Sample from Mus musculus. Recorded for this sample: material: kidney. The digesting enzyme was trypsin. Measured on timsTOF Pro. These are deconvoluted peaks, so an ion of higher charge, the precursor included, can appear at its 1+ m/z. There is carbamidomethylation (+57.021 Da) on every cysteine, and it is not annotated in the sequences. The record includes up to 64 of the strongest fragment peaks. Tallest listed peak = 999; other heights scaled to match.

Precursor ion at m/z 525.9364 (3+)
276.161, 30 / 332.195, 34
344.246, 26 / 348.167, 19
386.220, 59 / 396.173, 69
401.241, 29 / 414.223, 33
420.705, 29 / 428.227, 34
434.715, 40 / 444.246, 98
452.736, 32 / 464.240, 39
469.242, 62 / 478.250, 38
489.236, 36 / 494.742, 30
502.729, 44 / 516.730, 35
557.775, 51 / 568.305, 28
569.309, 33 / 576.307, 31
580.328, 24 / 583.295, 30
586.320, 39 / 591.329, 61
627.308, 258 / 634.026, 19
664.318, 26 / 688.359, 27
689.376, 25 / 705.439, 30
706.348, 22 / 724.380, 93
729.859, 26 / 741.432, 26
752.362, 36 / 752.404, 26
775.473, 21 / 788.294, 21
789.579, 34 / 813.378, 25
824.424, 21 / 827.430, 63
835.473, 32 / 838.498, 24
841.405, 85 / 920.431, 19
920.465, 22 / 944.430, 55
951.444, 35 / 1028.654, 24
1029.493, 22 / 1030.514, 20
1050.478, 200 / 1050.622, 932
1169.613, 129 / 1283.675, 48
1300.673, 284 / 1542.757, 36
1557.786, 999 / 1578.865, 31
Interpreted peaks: 444.25 y4+ | 827.43 y7+ +HVF | 414.22 y7++ | 478.25 y8++ +Q | 1169.61 y9+ +K[+86.0368] | 724.38 y11++ +FM | 1300.67 b10+ | 469.24 y8-H2O++ | 576.31 y9-H2O++ | 434.72 b6-H2O++ | 557.78 b8-H2O++ | 706.35 b11-H2O++
Candidates:
* QFMK[+86.0368]QHVFPAEK	90%
Molecular formula: C73H110N18O19S
Calculated mass: 1574.7915 Da
Share of listed intensity explained: 19%
Cleavages seen: 6 of 11
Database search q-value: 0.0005
Species: Mus musculus
Stretches of unproven order: F2-M3, H6-F8, P9-A10, E11-K12